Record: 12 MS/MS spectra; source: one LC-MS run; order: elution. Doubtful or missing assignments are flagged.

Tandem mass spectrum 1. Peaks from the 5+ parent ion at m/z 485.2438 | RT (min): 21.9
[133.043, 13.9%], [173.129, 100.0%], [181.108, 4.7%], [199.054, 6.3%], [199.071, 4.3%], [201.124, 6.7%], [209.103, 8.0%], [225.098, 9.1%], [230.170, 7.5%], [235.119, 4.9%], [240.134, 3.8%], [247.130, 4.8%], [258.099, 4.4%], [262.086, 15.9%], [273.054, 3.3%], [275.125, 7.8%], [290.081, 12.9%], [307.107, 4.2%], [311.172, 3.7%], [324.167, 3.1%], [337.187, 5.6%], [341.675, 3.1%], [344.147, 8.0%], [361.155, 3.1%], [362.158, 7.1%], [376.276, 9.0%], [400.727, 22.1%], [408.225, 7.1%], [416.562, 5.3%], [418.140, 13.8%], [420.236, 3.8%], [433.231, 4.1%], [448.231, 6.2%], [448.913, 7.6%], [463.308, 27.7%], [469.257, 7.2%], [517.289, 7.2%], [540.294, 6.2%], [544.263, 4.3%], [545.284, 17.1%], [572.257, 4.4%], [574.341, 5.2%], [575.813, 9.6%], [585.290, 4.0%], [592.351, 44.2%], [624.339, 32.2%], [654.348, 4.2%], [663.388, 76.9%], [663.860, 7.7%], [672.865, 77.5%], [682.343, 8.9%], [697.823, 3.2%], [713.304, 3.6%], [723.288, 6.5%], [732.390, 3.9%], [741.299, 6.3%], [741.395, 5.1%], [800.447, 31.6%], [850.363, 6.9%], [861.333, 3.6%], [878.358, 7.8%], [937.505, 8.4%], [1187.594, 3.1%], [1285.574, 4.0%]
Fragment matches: 376.276 is y(1) +K[+229.1629], 463.308 is y(2) +S, 592.351 is y(3) +E, 663.388 is y(4) +A, 800.447 is y(5) +H, 400.727 is y(5)++, 937.505 is y(6) +H, 469.257 is y(6)++, 540.294 is y(8)++ +AA, 575.813 is y(9)++ +A, 624.339 is y(10)++ +P, 416.562 is y(10)+++, 672.865 is y(11)++ +P, 448.913 is y(11)+++, 741.395 is y(12)++ +H, 201.124 is b(2) +SI, 361.155 is b(3) +C[+57.0215], 574.341 is y(3)-H2O, 663.860 is y(11)-H2O++, 732.390 is y(12)-H2O++, 173.129 is a(2), 181.108 is int(AH-CO), 209.103 is int(AH), 225.098 is int(SH), 235.119 is int(HP), 240.134 is int(PAA), 247.130 is int(HH-CO), 262.086 is int(C[+57.0215]E-CO), 275.125 is int(HH), 290.081 is int(C[+57.0215]E), 311.172 is int(PAAA), 324.167 is int(VSH), 337.187 is int(PPAA), 344.147 is int(SHH-H2O), 362.158 is int(SHH), 408.225 is int(PPAAA), 418.140 is int(C[+57.0215]EQ), 448.231 is int(PAAAH), 545.284 is int(PPAAAH), 585.290 is int(PAAAHH), 133.043 is Imm-C(cam), 230.170 is intact tag
Proposed peptide: SIC[+57.0215]EQVSHHPPAAAHHAESK[+229.1629] (prob. 0.99)
Elemental formula: C100[13C]4H161N32[15N]O32S | Bonds covered: 13 of 19

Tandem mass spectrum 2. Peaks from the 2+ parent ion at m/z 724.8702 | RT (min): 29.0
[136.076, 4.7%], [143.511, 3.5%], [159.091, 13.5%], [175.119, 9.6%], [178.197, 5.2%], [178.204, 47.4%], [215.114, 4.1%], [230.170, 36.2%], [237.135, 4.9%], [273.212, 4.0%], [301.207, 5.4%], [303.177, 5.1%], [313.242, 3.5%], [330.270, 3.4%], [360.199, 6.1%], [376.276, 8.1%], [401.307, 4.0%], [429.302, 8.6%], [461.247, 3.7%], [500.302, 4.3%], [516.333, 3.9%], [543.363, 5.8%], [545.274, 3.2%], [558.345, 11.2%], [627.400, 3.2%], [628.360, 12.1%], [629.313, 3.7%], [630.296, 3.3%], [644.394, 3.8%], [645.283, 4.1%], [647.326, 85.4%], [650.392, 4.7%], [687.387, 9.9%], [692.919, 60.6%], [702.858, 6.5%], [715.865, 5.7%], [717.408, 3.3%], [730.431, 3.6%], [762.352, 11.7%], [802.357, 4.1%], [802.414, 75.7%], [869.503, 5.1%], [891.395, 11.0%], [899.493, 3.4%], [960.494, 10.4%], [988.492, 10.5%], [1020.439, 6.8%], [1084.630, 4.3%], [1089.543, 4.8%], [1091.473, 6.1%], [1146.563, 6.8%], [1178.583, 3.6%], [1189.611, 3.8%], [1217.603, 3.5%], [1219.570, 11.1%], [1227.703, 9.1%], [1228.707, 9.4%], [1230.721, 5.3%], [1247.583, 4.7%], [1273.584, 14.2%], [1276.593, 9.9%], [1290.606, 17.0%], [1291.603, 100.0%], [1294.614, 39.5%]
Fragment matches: 175.119 is y(1) +R, 303.177 is y(3) +AG, 360.199 is y(4) +G, 461.247 is y(5) +T, 647.326 is y(6) +W, 762.352 is y(7) +D, 891.395 is y(8) +E, 1020.439 is y(9) +E, 1091.473 is y(10) +A, 429.302 is b(2) +K[+229.1629]A, 558.345 is b(3) +E, 687.387 is b(4) +E, 802.414 is b(5) +D, 988.492 is b(6) +W, 1089.543 is b(7) +T, 545.274 is b(7)++, 1146.563 is b(8) +G, 1217.603 is b(9) +A, 215.114 is y(2)-NH3, 629.313 is y(6)-H2O, 630.296 is y(6)-NH3, 330.270 is a(1), 401.307 is a(2), 960.494 is a(6), 1189.611 is a(9), 715.865 is parent-H2O++, 159.091 is Imm-W, 230.170 is intact tag
Proposed peptide: K[+229.1629]AEEDWTGAGR (prob. 0.75); [+229.1629]-KAEEDWTGAGR (prob. 0.25)
Positional isomers that this scan does not fully resolve.

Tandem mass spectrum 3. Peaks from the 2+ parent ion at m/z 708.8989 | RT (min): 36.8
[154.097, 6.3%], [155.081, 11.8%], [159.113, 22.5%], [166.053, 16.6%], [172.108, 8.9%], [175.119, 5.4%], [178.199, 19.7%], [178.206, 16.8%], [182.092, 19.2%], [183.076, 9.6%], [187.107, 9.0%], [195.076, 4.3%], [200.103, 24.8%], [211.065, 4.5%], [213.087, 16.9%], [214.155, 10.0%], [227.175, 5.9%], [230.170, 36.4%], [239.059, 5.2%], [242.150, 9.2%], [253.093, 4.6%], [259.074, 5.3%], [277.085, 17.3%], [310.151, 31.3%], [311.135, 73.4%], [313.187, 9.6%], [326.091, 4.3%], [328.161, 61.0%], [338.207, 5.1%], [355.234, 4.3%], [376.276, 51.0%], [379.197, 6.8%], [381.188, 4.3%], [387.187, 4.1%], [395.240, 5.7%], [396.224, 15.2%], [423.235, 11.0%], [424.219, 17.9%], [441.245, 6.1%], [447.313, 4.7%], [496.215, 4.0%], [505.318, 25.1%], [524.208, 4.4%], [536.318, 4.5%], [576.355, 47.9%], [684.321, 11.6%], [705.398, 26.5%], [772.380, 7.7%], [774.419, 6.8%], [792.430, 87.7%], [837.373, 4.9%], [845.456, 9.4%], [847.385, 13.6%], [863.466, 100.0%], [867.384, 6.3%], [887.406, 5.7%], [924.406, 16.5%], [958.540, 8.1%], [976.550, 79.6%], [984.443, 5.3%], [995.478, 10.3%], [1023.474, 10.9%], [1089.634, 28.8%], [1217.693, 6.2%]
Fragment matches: 376.276 is y(1) +K[+229.1629], 505.318 is y(2) +E, 576.355 is y(3) +A, 705.398 is y(4) +E, 792.430 is y(5) +S, 863.466 is y(6) +A, 976.550 is y(7) +L, 1089.634 is y(8) +I, 1217.693 is y(9) +Q, 200.103 is b(2) +QA, 328.161 is b(3) +Q, 441.245 is b(4) +I, 774.419 is y(5)-H2O, 845.456 is y(6)-H2O, 958.540 is y(7)-H2O, 182.092 is b(2)-H2O, 183.076 is b(2)-NH3, 310.151 is b(3)-H2O, 311.135 is b(3)-NH3, 423.235 is b(4)-H2O, 424.219 is b(4)-NH3, 536.318 is b(5)-H2O, 172.108 is a(2), 214.155 is int(QI-CO), 227.175 is int(IL), 242.150 is int(QI), 313.187 is int(AQI), 355.234 is int(QIL), 230.170 is intact tag
Proposed peptide: QAQILASEAEK[+229.1629] (prob. 0.99)
Elemental formula: C58[13C]4H106N15[15N]O21 | Bonds covered: 9 of 10

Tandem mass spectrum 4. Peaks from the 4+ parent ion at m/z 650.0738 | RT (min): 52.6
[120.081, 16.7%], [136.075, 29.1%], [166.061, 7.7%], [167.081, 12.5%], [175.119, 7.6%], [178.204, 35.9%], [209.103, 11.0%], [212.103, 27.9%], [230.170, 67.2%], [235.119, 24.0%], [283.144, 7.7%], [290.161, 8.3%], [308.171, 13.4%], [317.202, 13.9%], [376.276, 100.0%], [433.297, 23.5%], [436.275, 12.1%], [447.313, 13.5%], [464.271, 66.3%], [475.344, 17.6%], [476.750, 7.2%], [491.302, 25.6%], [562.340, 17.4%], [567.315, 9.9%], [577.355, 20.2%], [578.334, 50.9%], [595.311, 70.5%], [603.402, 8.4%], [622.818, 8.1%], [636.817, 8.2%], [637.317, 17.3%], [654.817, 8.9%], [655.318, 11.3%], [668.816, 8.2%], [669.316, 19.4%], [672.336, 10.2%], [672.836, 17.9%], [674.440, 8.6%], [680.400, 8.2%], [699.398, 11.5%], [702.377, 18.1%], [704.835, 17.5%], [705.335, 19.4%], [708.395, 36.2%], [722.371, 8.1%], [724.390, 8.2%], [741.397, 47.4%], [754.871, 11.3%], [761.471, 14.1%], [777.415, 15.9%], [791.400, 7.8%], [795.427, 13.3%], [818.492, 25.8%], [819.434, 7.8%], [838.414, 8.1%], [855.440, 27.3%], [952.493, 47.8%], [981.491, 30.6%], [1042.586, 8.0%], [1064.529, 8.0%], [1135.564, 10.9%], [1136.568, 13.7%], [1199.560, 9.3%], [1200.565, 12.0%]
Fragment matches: 376.276 is y(1) +K[+229.1629], 491.302 is y(2) +D, 578.334 is y(3) +S, 741.397 is y(4) +Y, 855.440 is y(5) +N, 952.493 is y(6) +P, 476.750 is y(6)++, 317.202 is b(1) +[+229.1629]-S, 464.271 is b(2) +F, 595.311 is b(3) +M, 708.395 is b(4) +I, 795.427 is b(5) +S, 981.491 is b(7) +AD, 1199.560 is b(9) +M[+15.9949]A, 668.816 is b(10)++ +H, 838.414 is y(5)-NH3, 777.415 is b(5)-H2O, 1064.529 is b(8)-CH4SO, 1135.564 is b(9)-CH4SO, 436.275 is a(2), 567.315 is a(3), 680.400 is a(4), 209.103 is int(AH), 212.103 is int(PN), 235.119 is int(HP), 308.171 is int(HAV), 120.081 is Imm-F, 136.075 is Imm-Y, 230.170 is intact tag, 669.316 is b(10)++ iso1, 1136.568 is b(9)-CH4SO iso1, 1200.565 is b(9) iso1
Proposed peptide: [+229.1629]-SFMISADM[+15.9949]AHAVHPNYSDK[+229.1629] via the M+2 peak (prob. 0.98)
Elemental formula: C108[13C]8H177N27[15N]2O34S2 | Bonds covered: 14 of 18

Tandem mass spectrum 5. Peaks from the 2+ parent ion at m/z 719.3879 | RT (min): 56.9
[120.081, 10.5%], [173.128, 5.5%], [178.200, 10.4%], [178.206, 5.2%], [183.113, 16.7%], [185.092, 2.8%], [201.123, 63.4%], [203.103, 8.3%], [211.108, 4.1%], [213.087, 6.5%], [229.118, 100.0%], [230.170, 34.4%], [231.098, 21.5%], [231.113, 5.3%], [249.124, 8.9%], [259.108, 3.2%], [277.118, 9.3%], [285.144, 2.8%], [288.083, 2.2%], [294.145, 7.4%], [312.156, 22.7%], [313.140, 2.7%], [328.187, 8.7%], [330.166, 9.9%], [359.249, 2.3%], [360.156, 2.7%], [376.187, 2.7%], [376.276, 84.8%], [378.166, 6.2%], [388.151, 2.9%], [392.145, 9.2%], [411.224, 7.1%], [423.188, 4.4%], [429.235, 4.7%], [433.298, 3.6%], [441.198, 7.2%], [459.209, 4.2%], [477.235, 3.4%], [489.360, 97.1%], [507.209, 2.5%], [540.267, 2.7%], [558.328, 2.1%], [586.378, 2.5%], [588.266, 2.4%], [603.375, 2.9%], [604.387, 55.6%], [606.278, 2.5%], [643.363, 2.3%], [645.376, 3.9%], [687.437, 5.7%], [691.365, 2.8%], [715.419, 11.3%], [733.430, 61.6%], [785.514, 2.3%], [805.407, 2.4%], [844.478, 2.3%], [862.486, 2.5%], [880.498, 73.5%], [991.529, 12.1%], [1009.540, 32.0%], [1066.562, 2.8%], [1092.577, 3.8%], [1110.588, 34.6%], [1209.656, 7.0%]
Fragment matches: 376.276 is y(1) +K[+229.1629], 489.360 is y(2) +I, 604.387 is y(3) +D, 733.430 is y(4) +E, 880.498 is y(5) +F, 1009.540 is y(6) +E, 1110.588 is y(7) +T, 1209.656 is y(8) +V, 229.118 is b(2) +VE, 328.187 is b(3) +V, 429.235 is b(4) +T, 359.249 is y(1)-NH3, 586.378 is y(3)-H2O, 715.419 is y(4)-H2O, 862.486 is y(5)-H2O, 991.529 is y(6)-H2O, 1092.577 is y(7)-H2O, 211.108 is b(2)-H2O, 411.224 is b(4)-H2O, 540.267 is b(5)-H2O, 201.123 is a(2), 203.103 is int(TE-CO), 213.087 is int(TE-H2O), 231.098 is int(TE), 249.124 is int(EF-CO), 259.108 is int(EF-H2O), 277.118 is int(EF), 312.156 is int(EVT-H2O), 330.166 is int(EVT), 360.156 is int(TEF-H2O), 378.166 is int(TEF), 392.145 is int(FED), 459.209 is int(EVTE), 477.235 is int(VTEF), 507.209 is int(TEFE), 120.081 is Imm-F, 230.170 is intact tag
Proposed peptide: VEVTEFEDIK[+229.1629] (prob. 0.99)
Elemental formula: C62[13C]4H105N12[15N]O22 | Bonds covered: 8 of 9

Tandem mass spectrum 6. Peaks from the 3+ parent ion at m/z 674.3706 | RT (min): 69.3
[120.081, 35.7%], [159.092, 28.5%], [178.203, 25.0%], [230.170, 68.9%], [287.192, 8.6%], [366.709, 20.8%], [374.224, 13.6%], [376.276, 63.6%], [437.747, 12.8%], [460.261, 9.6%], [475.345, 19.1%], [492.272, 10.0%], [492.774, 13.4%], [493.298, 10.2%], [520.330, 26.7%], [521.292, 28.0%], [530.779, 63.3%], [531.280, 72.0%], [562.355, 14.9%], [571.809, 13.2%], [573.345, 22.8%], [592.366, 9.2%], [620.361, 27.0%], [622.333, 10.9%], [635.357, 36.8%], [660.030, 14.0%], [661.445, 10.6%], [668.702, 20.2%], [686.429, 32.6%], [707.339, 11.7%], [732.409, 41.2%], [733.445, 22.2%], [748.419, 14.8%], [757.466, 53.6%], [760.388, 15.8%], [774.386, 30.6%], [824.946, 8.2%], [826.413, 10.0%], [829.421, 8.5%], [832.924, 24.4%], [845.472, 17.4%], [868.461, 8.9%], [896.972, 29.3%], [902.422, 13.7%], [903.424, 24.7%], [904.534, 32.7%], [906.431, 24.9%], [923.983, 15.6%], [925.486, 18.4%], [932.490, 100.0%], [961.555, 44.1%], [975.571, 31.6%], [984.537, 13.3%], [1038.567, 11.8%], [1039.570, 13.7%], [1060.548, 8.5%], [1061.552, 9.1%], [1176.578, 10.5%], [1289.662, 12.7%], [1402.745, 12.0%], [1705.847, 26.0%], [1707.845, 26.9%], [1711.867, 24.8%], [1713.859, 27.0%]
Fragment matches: 376.276 is y(1) +K[+229.1629], 475.345 is y(2) +V, 1060.548 is y(7), 530.779 is y(7)++, 287.192 is b(1) +[+229.1629]-G, 374.224 is b(2) +S, 521.292 is b(3) +F, 620.361 is b(4) +V, 733.445 is b(5) +L, 961.555 is b(7) +LD, 493.298 is a(3), 592.366 is a(4), 668.702 is parent-NH3+++, 120.081 is Imm-F, 230.170 is intact tag, 531.280 is y(7)++ iso1, 1061.552 is y(7) iso1
Proposed peptide: [+229.1629]-GSFVLLDGETFEVK[+229.1629] with a sodium ion in place of a proton (+21.982 Da); the site is not settled (prob. 0.90)

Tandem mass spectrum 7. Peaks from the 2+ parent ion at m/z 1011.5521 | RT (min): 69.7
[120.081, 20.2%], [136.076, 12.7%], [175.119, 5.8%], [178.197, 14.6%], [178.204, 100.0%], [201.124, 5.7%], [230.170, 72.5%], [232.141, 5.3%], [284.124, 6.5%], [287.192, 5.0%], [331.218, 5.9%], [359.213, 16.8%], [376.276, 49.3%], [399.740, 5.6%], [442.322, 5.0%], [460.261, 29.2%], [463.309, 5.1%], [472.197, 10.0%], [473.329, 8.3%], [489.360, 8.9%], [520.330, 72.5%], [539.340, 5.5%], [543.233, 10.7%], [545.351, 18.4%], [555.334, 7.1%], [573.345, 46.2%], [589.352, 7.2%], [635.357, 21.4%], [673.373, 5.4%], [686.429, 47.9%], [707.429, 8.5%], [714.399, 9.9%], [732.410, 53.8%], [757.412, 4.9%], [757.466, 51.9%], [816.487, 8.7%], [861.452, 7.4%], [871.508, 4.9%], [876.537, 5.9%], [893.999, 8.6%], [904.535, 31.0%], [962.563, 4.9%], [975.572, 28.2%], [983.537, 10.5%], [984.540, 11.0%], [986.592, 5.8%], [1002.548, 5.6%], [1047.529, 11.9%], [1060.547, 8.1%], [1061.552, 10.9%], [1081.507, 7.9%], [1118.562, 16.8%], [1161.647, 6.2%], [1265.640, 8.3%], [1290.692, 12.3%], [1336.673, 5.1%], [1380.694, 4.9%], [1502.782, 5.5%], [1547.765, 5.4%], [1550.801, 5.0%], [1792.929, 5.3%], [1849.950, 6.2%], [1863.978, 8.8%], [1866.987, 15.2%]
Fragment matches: 376.276 is y(1) +K[+229.1629], 463.309 is y(2) +S, 520.330 is y(3) +G, 635.357 is y(4) +N[+0.9840], 732.410 is y(5) +P, 861.452 is y(6) +E, 1047.529 is y(7) +W, 1118.562 is y(8) +A, 1265.640 is y(9) +F, 1336.673 is y(10) +A, 359.213 is b(1) +[+229.1629]-E, 460.261 is b(2) +T, 573.345 is b(3) +I, 686.429 is b(4) +I, 757.466 is b(5) +A, 904.535 is b(6) +F, 975.572 is b(7) +A, 1161.647 is b(8) +W, 1290.692 is b(9) +E, 1502.782 is b(11) +PN[+0.9840], 714.399 is y(5)-H2O, 555.334 is b(3)-H2O, 331.218 is a(1), 545.351 is a(3), 876.537 is a(6), 1002.548 is parent-H2O++, 120.081 is Imm-F, 230.170 is intact tag
Proposed peptide: [+229.1629]-ETIIAFAWEPN[+0.9840]GSK[+229.1629] (prob. 0.99)
Elemental formula: C88[13C]8H146N18[15N]2O27 | Bonds covered: 13 of 13

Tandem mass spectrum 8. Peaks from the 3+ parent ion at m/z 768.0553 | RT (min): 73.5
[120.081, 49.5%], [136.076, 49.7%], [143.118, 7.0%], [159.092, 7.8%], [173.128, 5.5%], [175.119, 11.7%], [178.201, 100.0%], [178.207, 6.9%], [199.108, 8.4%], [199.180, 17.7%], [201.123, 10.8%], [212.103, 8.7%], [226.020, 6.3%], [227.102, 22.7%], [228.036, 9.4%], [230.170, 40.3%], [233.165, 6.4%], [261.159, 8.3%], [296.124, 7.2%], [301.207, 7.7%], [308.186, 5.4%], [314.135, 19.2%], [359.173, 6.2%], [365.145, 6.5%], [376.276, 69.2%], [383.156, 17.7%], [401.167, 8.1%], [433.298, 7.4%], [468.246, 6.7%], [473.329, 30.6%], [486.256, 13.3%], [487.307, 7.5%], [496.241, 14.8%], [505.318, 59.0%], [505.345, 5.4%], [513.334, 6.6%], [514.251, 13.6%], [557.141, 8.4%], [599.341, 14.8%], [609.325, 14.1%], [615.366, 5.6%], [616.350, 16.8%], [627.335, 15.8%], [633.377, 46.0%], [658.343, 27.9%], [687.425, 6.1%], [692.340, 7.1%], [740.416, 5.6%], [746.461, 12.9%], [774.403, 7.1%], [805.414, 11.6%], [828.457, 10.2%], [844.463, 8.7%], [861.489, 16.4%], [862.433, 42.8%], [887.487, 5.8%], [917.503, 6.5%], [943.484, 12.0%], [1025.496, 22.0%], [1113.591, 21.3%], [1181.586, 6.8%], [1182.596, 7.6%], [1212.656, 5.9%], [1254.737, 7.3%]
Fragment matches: 175.119 is y(1) +R, 692.340 is y(5), 301.207 is b(1) +[+229.1629]-A, 658.343 is b(4) +PME, 805.414 is b(5) +F, 862.433 is b(6) +G, 1025.496 is b(7) +Y, 1181.586 is b(9) +VG, 828.457 is y(7)-CH4SO, 943.484 is y(8)-CH4SO, 1113.591 is y(10)-CH4SO, 1212.656 is y(11)-CH4SO, 120.081 is Imm-F, 136.076 is Imm-Y, 230.170 is intact tag, 1182.596 is b(9) iso1
Proposed peptide: [+229.1629]-APMEFGYVGIDSILEQM[+15.9949]R via the M+1 peak (prob. 0.70)

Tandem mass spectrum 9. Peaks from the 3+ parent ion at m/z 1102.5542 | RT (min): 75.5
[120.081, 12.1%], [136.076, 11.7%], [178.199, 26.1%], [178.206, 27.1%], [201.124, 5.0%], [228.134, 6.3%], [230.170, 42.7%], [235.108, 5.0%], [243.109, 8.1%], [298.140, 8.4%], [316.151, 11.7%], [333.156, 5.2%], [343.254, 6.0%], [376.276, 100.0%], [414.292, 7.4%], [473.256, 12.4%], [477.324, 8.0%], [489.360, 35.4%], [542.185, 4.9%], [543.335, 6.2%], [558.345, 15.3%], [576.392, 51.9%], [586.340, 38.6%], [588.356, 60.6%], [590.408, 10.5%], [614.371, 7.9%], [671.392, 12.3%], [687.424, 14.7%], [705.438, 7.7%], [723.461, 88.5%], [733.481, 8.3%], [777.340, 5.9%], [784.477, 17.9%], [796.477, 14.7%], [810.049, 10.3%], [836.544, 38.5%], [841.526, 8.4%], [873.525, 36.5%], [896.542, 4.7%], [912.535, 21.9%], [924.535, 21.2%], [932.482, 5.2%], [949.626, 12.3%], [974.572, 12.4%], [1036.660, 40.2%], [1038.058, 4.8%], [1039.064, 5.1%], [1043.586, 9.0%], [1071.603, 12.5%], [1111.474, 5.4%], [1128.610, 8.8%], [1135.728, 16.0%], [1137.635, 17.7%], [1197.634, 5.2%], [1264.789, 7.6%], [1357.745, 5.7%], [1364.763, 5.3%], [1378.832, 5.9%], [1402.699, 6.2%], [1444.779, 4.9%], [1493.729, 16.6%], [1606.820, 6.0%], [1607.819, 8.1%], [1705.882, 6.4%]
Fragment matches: 376.276 is y(1) +K[+229.1629], 489.360 is y(2) +L, 576.392 is y(3) +S, 723.461 is y(4) +F, 836.544 is y(5) +I, 949.626 is y(6) +L, 1036.660 is y(7) +S, 1135.728 is y(8) +V, 201.124 is b(2) +LS, 316.151 is b(3) +D, 777.340 is b(7), 298.140 is b(3)-H2O, 228.134 is int(GAV), 235.108 is int(FS), 243.109 is int(NQ), 333.156 is int(FGQ), 120.081 is Imm-F, 136.076 is Imm-Y, 230.170 is intact tag
Proposed peptide: LSDFGQETSYIEDNSNQNGAVSLIFSLK[+229.1629] (prob. 0.90)
Elemental formula: C142[13C]4H226N35[15N]O51 | Bonds covered: 11 of 27

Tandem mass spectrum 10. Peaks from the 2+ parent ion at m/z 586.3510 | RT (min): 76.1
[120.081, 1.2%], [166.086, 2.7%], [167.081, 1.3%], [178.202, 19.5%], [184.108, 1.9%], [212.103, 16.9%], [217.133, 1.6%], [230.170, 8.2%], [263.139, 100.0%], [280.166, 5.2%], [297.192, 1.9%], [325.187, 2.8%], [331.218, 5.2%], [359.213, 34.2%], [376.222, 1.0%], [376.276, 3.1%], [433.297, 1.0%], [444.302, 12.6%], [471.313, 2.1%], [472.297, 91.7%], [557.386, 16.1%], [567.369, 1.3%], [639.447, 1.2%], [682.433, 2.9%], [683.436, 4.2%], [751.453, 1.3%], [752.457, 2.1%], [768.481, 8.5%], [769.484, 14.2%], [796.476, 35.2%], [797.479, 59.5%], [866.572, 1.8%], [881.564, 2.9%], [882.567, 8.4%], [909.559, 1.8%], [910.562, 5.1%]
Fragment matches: 166.086 is y(1) +F, 263.139 is y(2) +P, 376.222 is y(3) +I, 359.213 is b(1) +[+229.1629]-E, 472.297 is b(2) +L, 682.433 is b(4) +IP, 796.476 is b(5) +N, 909.559 is b(6) +I, 567.369 is b(3)-H2O, 331.218 is a(1), 444.302 is a(2), 557.386 is a(3), 768.481 is a(5), 881.564 is a(6), 184.108 is int(PN-CO), 212.103 is int(PN), 325.187 is int(IPN), 120.081 is Imm-F, 230.170 is intact tag
Proposed peptide: [+229.1629]-ELIPNIPF (prob. 0.99)
Elemental formula: C54[13C]4H91N10[15N]O14 | Bonds covered: 6 of 7 | Specificity: one end was not made by the enzyme

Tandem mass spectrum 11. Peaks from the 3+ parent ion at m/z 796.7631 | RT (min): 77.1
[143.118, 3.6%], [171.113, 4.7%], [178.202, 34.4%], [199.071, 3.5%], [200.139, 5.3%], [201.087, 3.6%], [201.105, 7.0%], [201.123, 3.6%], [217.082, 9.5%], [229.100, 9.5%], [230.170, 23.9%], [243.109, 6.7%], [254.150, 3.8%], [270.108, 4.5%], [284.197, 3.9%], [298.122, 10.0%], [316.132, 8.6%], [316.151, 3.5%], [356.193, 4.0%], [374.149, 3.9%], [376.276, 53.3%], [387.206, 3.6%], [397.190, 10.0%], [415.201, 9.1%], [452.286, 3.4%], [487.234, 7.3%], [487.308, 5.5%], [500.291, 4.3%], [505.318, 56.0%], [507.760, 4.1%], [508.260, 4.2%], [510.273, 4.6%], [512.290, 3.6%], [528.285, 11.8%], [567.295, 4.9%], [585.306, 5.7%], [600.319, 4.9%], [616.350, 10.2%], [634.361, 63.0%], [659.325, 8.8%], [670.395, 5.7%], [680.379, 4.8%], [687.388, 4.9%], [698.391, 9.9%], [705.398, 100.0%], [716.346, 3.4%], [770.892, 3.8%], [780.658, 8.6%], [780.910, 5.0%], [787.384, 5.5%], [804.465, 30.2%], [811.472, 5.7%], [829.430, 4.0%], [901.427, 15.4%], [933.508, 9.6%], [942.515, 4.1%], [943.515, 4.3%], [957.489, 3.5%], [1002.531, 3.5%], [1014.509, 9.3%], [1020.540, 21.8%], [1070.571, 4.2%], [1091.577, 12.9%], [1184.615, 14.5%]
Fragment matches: 376.276 is y(1) +K[+229.1629], 505.318 is y(2) +E, 634.361 is y(3) +E, 705.398 is y(4) +A, 804.465 is y(5) +V, 933.508 is y(6) +E, 1020.540 is y(7) +S, 1091.577 is y(8) +A, 171.113 is b(2) +LG, 284.197 is b(3) +I, 512.290 is b(5) +PM, 698.391 is b(7) +SV, 811.472 is b(8) +L, 942.515 is b(9) +M, 1070.571 is b(11) +GA, 1184.615 is b(12) +N, 487.308 is y(2)-H2O, 616.350 is y(3)-H2O, 687.388 is y(4)-H2O, 1002.531 is y(7)-H2O, 680.379 is b(7)-H2O, 143.118 is a(2), 670.395 is a(7), 199.071 is int(SE-H2O), 201.087 is int(AE), 201.105 is int(PM-CO), 217.082 is int(SE), 229.100 is int(PM), 243.109 is int(GAN), 298.122 is int(PMS-H2O), 316.132 is int(PMS), 316.151 is int(SEV), 356.193 is int(GANI), 374.149 is int(MGAN), 415.201 is int(PMSV), 528.285 is int(PMSVL), 659.325 is int(PMSVLM), 230.170 is intact tag, 943.515 is b(9) iso1
Proposed peptide: LGIPMSVLMGANIASEVAEEK[+229.1629] (prob. 0.99)
Elemental formula: C101[13C]4H179N24[15N]O33S2 | Bonds covered: 16 of 20

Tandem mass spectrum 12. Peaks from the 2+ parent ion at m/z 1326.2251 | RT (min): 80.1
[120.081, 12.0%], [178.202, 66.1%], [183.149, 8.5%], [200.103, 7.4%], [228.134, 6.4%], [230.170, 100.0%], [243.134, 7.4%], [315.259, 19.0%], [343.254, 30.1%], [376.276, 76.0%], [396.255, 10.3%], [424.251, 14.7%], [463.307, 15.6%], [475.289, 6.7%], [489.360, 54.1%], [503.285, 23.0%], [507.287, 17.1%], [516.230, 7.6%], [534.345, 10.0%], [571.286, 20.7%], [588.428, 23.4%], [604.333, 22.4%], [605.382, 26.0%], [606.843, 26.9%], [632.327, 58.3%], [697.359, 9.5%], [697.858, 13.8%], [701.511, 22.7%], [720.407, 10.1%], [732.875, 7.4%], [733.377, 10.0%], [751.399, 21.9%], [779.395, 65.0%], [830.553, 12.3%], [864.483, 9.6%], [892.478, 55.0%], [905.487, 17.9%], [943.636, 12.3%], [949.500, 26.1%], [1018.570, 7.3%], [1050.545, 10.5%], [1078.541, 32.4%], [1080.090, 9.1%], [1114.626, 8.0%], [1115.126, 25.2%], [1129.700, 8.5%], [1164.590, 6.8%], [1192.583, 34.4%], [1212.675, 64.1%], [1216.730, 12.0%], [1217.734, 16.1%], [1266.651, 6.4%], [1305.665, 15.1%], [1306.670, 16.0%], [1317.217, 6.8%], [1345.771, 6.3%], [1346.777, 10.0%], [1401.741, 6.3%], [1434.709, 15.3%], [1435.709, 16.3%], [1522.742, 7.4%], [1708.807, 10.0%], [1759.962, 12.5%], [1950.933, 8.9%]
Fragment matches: 376.276 is y(1) +K[+229.1629], 489.360 is y(2) +L, 588.428 is y(3) +V, 701.511 is y(4) +L, 830.553 is y(5) +E, 943.636 is y(6) +L, 1129.700 is y(8) +GE, 1216.730 is y(9) +S, 1345.771 is y(10) +E, 343.254 is b(1) +[+229.1629]-I, 503.285 is b(2) +C[+57.0215], 632.327 is b(3) +E, 779.395 is b(4) +F, 892.478 is b(5) +L, 949.500 is b(6) +G, 1078.541 is b(7) +E, 1192.583 is b(8) +N, 1305.665 is b(9) +L, 1434.709 is b(10) +E, 315.259 is a(1), 475.289 is a(2), 604.333 is a(3), 751.399 is a(4), 864.483 is a(5), 1050.545 is a(7), 1164.590 is a(8), 1317.217 is parent-NH3++, 228.134 is int(NL), 243.134 is int(LE), 120.081 is Imm-F, 230.170 is intact tag, 1217.734 is y(9) iso1, 1306.670 is b(9) iso1, 1346.777 is y(10) iso1, 1435.709 is b(10) iso1
Proposed peptide: [+229.1629]-IC[+57.0215]EFLGENLESGELELVLK[+229.1629] via the M+1 peak (prob. 0.99)
Elemental formula: C113[13C]8H198N24[15N]2O37S | Bonds covered: 17 of 18

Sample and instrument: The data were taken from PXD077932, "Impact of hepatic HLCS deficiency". In terms of species, the sample is from Mus musculus. The sample: run type: fraction series; material: liver; genotype: Hlcs floxed; time: 24 h fasted; tmt mix: eGFP-injected control and iCre-injected Hlcs liver knockout; fraction: 6. Protein cleavage by trypsin. Measured on Orbitrap Fusion Lumos (HCD).